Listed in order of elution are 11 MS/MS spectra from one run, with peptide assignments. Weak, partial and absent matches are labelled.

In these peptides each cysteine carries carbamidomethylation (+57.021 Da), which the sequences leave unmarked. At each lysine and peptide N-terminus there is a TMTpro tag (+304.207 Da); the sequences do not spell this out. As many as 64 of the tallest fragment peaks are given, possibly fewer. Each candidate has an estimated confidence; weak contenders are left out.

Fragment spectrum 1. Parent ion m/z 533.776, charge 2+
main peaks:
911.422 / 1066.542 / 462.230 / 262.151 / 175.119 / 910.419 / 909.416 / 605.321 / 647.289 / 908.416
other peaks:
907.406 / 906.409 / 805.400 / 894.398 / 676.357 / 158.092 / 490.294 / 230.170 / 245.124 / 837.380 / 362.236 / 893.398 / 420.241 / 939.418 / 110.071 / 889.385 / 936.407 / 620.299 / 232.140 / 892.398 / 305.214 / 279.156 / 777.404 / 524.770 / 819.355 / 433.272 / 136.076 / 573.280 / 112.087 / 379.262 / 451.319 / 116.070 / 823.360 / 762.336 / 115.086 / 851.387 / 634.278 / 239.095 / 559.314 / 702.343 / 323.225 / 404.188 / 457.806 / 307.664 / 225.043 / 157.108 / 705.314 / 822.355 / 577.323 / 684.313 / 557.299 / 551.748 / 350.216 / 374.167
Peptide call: GAGDAESR [almost certain, 99%]
Fragment ions: 175.119 (y1 +R); 262.151 (y2 +S); 462.230 (y4 +AE); 634.278 (y6 +GD); 705.314 (y7 +A); 362.236 (b1 +G); 433.272 (b2 +A); 490.294 (b3 +G); 605.321 (b4 +D); 676.357 (b5 +A); 805.400 (b6 +E); 157.108 (y1-H2O); 158.092 (y1-NH3); 245.124 (y2-NH3); 374.167 (y3-NH3); 577.323 (a4); 777.404 (a6); 524.770 (p-H2O(2+)); 1066.542 (p); 112.087 (immonium R-NH3); 305.214 (tag ion)

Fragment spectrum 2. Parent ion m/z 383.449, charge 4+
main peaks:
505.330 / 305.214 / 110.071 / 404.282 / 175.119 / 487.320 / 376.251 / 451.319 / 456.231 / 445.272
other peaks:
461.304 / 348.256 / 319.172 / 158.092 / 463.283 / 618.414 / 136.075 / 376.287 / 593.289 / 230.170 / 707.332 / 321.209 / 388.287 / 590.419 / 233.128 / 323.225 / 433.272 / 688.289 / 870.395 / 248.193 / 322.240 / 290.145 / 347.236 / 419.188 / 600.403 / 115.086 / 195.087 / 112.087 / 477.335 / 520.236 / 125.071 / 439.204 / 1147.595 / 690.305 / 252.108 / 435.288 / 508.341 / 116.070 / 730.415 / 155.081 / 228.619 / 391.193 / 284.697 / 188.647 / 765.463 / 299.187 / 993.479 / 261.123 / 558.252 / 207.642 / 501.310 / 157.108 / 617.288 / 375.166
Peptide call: ASTPYNHHGSR [almost certain, 99%]
Fragment ions: 175.119 (y1 +R); 319.172 (y3 +GS); 456.231 (y4 +H); 228.619 (y4(2+)); 593.289 (y5 +H); 707.332 (y6 +N); 870.395 (y7 +Y); 376.251 (b1 +A); 463.283 (b2 +S); 157.108 (y1-H2O); 158.092 (y1-NH3); 439.204 (y4-NH3); 690.305 (y6-NH3); 445.272 (b2-H2O); 348.256 (a1); 435.288 (a2); 375.166 (int PYN); 110.071 (immonium H); 112.087 (immonium R-NH3); 136.075 (immonium Y); 305.214 (tag ion)

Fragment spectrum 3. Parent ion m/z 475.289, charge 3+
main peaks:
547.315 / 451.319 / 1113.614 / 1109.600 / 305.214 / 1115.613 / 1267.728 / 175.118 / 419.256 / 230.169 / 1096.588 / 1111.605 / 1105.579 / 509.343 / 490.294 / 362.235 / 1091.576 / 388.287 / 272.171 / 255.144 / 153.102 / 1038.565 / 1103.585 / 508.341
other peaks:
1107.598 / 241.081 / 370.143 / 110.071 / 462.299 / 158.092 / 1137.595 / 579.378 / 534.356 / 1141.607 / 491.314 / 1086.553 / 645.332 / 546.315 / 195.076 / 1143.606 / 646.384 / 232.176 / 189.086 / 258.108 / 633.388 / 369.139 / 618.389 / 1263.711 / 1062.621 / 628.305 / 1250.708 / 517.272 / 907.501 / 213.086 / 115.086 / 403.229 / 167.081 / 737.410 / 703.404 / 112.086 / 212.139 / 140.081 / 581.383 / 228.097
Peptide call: GPSSSKPR [highly likely, 90%]
Fragment ions: 175.118 (y1 +R); 272.171 (y2 +P); 1062.621 (y7); 362.235 (b1 +G); 546.315 (b3 +PS); 158.092 (y1-NH3); 255.144 (y2-NH3); 112.086 (immonium R-NH3); 305.214 (tag ion)

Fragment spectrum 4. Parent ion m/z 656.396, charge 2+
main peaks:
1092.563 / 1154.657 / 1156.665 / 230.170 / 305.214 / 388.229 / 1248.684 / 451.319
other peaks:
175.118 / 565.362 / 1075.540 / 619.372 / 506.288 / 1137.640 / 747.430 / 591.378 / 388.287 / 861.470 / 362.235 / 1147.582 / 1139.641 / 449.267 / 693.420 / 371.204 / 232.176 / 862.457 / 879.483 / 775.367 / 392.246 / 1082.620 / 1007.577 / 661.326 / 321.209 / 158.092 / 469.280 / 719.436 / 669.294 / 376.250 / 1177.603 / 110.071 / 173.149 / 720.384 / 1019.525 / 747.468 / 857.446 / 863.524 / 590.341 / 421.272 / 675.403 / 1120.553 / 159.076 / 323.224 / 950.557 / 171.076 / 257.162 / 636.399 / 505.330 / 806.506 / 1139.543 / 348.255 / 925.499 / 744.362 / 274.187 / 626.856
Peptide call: GSGLQNK [almost certain, 99%]
Fragment ions: 451.319 (y1 +K); 565.362 (y2 +N); 693.420 (y3 +Q); 806.506 (y4 +L); 863.524 (y5 +G); 950.557 (y6 +S); 362.235 (b1 +G); 449.267 (b2 +S); 506.288 (b3 +G); 619.372 (b4 +L); 747.430 (b5 +Q); 861.470 (b6 +N); 421.272 (a2); 591.378 (a4); 719.436 (a5); 305.214 (tag ion)

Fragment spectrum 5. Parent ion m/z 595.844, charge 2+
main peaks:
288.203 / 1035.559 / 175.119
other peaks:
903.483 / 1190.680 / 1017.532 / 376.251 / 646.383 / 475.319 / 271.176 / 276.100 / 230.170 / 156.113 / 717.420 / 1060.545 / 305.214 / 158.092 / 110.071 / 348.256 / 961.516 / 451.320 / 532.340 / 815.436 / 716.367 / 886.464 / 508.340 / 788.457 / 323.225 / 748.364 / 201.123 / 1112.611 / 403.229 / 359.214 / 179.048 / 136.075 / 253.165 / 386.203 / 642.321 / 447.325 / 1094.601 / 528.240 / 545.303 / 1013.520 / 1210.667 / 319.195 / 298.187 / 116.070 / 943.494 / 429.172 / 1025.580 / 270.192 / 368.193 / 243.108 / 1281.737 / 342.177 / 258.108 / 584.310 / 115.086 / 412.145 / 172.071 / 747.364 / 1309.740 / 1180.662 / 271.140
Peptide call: AVGNAADIR [almost certain, 99%]
Fragment ions: 175.119 (y1 +R); 288.203 (y2 +I); 403.229 (y3 +D); 545.303 (y5 +AA); 716.367 (y7 +GN); 815.436 (y8 +V); 376.251 (b1 +A); 475.319 (b2 +V); 532.340 (b3 +G); 646.383 (b4 +N); 717.420 (b5 +A); 788.457 (b6 +A); 903.483 (b7 +D); 158.092 (y1-NH3); 270.192 (y2-H2O); 271.176 (y2-NH3); 386.203 (y3-NH3); 642.321 (y6-NH3); 886.464 (b7-NH3); 348.256 (a1); 447.325 (a2); 1190.680 (p); 172.071 (int GN); 243.108 (int GNA); 258.108 (int AAD); 271.140 (int VGN); 342.177 (int VGNA); 305.214 (tag ion)

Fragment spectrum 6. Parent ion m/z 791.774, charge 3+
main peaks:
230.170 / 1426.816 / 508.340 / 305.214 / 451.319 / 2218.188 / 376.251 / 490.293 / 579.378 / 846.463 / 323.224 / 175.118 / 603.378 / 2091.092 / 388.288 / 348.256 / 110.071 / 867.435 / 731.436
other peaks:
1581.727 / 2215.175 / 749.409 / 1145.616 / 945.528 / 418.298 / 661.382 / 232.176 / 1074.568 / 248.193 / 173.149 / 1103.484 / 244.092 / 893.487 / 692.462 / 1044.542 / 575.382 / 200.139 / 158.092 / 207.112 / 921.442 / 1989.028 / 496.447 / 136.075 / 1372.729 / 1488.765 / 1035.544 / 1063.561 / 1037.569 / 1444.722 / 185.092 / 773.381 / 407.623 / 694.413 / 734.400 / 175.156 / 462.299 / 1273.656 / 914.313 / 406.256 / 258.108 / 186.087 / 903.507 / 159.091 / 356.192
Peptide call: ANIQDVEKDEDGK [almost certain, 99%]
Fragment ions: 451.319 (y1 +K); 508.340 (y2 +G); 867.435 (y5 +DED); 376.251 (b1 +A); 490.293 (b2 +N); 603.378 (b3 +I); 731.436 (b4 +Q); 846.463 (b5 +D); 945.528 (b6 +V); 1074.568 (b7 +E); 734.400 (y4-H2O); 348.256 (a1); 462.299 (a2); 575.382 (a3); 356.192 (int NIQ); 305.214 (tag ion)

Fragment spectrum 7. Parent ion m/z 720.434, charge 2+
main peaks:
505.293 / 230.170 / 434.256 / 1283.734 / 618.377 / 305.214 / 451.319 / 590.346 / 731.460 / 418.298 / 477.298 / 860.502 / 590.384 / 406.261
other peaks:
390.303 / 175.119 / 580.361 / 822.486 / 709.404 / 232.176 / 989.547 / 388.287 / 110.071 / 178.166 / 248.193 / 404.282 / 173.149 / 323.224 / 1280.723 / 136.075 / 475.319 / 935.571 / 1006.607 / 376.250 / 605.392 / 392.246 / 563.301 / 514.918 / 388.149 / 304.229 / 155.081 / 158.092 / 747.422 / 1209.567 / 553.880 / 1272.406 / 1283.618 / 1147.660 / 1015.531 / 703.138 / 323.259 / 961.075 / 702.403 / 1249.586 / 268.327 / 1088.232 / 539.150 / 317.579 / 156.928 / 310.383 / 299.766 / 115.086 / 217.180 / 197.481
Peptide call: EALLEEK [more likely than not, 75%] or EALIEEK [less likely, 20%]
Fragment ions (best match): 451.319 (y1 +K); 580.361 (y2 +E); 709.404 (y3 +E); 822.486 (y4 +L); 935.571 (y5 +L); 1006.607 (y6 +A); 434.256 (b1 +E); 505.293 (b2 +A); 618.377 (b3 +L); 731.460 (b4 +L); 860.502 (b5 +E); 989.547 (b6 +E); 406.261 (a1); 477.298 (a2); 590.384 (a3); 305.214 (tag ion)

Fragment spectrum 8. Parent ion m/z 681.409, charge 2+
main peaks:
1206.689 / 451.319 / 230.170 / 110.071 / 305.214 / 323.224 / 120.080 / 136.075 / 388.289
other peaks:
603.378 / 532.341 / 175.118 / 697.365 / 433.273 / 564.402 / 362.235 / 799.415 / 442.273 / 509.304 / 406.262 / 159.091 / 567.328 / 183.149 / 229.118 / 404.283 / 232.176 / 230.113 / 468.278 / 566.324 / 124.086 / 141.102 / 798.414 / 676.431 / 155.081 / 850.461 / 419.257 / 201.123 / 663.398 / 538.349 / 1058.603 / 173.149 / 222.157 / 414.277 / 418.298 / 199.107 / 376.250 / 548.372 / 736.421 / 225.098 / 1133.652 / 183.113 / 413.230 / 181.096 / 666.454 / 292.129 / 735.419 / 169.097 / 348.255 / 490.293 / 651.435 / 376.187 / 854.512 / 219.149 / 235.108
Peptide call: GFGMTLK [almost certain, 99%]
Fragment ions: 451.319 (y1 +K); 564.402 (y2 +L); 362.235 (b1 +G); 509.304 (b2 +F); 566.324 (b3 +G); 697.365 (b4 +M); 798.414 (b5 +T); 120.080 (immonium F); 305.214 (tag ion)

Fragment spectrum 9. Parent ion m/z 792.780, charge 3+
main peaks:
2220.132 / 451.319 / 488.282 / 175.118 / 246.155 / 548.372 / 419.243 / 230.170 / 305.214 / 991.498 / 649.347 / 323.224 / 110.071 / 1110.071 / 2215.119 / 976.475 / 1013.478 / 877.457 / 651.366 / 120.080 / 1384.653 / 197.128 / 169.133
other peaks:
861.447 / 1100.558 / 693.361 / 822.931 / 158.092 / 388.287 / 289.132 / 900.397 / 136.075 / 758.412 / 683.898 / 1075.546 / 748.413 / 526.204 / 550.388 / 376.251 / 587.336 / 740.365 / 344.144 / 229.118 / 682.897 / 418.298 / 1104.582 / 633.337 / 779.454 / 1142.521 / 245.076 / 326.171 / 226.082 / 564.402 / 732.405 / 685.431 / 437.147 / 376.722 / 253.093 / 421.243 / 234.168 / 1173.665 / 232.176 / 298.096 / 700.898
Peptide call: AGSEVENLPVENTLAPK [almost certain, 99%]
Fragment ions: 451.319 (y1 +K); 548.372 (y2 +P); 376.251 (b1 +A); 649.347 (b4 +GSE); 748.413 (b5 +V); 877.457 (b6 +E); 991.498 (b7 +N); 1104.582 (b8 +L); 305.214 (tag ion)

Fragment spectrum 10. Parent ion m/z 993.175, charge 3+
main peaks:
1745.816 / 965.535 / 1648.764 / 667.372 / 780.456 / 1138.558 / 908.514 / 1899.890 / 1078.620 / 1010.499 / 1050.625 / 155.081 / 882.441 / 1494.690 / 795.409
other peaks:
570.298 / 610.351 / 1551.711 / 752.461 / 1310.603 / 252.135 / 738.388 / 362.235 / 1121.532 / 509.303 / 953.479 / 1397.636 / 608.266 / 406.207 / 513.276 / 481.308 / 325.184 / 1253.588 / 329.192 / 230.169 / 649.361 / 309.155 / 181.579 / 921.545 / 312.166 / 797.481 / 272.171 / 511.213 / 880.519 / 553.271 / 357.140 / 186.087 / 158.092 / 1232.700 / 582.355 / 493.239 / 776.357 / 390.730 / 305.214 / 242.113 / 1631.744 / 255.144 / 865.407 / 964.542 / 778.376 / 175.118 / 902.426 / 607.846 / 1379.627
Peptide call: GFTGLQGLPGPPGPSGDQGASGPAGPSGPR [almost certain, 99%]
Fragment ions: 175.118 (y1 +R); 272.171 (y2 +P); 329.192 (y3 +G); 513.276 (y5 +PS); 570.298 (y6 +G); 738.388 (y8 +PA); 795.409 (y9 +G); 882.441 (y10 +S); 953.479 (y11 +A); 1010.499 (y12 +G); 1138.558 (y13 +Q); 1253.588 (y14 +D); 1310.603 (y15 +G); 1397.636 (y16 +S); 1494.690 (y17 +P); 1551.711 (y18 +G); 776.357 (y18(2+)); 1648.764 (y19 +P); 1745.816 (y20 +P); 1899.890 (y22 +PG); 362.235 (b1 +G); 509.303 (b2 +F); 610.351 (b3 +T); 667.372 (b4 +G); 780.456 (b5 +L); 908.514 (b6 +Q); 965.535 (b7 +G); 1078.620 (b8 +L); 1232.700 (b10 +PG); 158.092 (y1-NH3); 255.144 (y2-NH3); 312.166 (y3-NH3); 553.271 (y6-NH3); 778.376 (y9-NH3); 865.407 (y10-NH3); 1121.532 (y13-NH3); 1379.627 (y16-H2O); 1631.744 (y19-NH3); 649.361 (b4-H2O); 481.308 (a2); 582.355 (a3); 752.461 (a5); 880.519 (a6); 1050.625 (a8); 155.081 (int PG); 186.087 (int QG); 242.113 (int GPS); 252.135 (int PGP); 309.155 (int GPPG); 325.184 (int GLPG); 357.140 (int PSGD); 406.207 (int PGPPG); 493.239 (int PPGPSG); 511.213 (int PGPSGD); 305.214 (tag ion)

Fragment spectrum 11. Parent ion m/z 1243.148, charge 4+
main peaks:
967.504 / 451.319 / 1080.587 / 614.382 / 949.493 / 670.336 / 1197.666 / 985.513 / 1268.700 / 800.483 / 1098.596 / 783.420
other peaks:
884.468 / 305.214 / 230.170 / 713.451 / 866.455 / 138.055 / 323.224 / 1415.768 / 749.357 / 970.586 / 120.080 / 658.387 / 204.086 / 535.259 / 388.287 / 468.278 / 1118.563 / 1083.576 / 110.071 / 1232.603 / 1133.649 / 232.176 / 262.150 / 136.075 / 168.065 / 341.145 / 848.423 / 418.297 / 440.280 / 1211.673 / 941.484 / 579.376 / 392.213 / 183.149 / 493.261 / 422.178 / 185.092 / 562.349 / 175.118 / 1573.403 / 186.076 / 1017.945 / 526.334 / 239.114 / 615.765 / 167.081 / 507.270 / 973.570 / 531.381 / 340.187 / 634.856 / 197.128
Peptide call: YSDLTTLVAFPSSSVYPTKDEENNPLETEYGLSVYK [highly likely, 90%]
Fragment ions: 451.319 (y1 +K); 614.382 (y2 +Y); 713.451 (y3 +V); 800.483 (y4 +S); 970.586 (y6 +GL); 1133.649 (y7 +Y); 468.278 (b1 +Y); 670.336 (b3 +SD); 783.420 (b4 +L); 884.468 (b5 +T); 985.513 (b6 +T); 1098.596 (b7 +L); 1197.666 (b8 +V); 1268.700 (b9 +A); 1415.768 (b10 +F); 866.455 (b5-H2O); 967.504 (b6-H2O); 1080.587 (b7-H2O); 440.280 (a1); 167.081 (int PS-H2O); 185.092 (int PS); 340.187 (int PLE); 120.080 (immonium F); 136.075 (immonium Y); 305.214 (tag ion)

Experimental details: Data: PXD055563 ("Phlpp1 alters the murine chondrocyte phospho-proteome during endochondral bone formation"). The material is from Mus musculus. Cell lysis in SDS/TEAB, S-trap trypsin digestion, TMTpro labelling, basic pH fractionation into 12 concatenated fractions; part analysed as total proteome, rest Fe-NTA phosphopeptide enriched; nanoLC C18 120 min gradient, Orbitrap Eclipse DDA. Recorded for this sample: material: chondrocytes; extract: total protein (unenriched); fraction: 09. Digestion: trypsin.